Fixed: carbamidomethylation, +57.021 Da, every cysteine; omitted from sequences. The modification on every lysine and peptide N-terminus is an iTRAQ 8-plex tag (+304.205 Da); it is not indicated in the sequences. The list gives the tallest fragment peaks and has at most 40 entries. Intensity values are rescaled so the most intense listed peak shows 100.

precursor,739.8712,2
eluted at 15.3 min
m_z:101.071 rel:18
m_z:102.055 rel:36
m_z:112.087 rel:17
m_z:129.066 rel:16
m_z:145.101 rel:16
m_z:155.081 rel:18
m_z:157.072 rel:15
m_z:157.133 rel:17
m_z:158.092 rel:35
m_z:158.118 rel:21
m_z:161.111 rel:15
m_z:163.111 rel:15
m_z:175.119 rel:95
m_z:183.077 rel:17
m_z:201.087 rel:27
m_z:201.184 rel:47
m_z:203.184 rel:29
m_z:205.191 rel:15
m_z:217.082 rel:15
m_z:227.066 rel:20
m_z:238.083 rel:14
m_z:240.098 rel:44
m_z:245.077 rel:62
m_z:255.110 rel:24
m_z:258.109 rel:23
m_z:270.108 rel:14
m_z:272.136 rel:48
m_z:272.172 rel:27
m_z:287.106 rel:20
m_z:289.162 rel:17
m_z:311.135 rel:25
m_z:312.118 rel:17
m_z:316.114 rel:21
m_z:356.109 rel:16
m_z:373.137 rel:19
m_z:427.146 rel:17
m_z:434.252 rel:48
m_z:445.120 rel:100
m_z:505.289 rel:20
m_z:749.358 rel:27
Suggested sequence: EAEDEQAINR (confident, 99%)
Modifications: only the fixed ones; Chemical formula: C53[13C]7H99N18[15N]O24; Share of listed intensity explained: 36%; Cleavages seen: 5 of 9; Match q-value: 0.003; Measured neutral mass: 1477.728 Da; Order not fixed by the main ion series: E3-D4, E5-I8
Fragment matches:
  175.119 y1
  289.162 y2
  434.252 b1
  505.289 b2
  749.358 b4
  158.092 y1-17
  272.136 y2-17
  316.114 int. AED
  373.137 int. DEQ
  101.071 imm(Q)
  102.055 imm(E)
  112.087 imm(R-17)

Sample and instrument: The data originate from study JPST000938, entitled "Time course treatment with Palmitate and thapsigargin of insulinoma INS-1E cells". The sample derives from Rattus rattus. Recorded for this sample: material: INS-1E insulinoma cells; strain: INS-1E. The digesting enzyme was trypsin. The fragmentation method was HCD, and the measurements were made on LTQ Orbitrap Velos.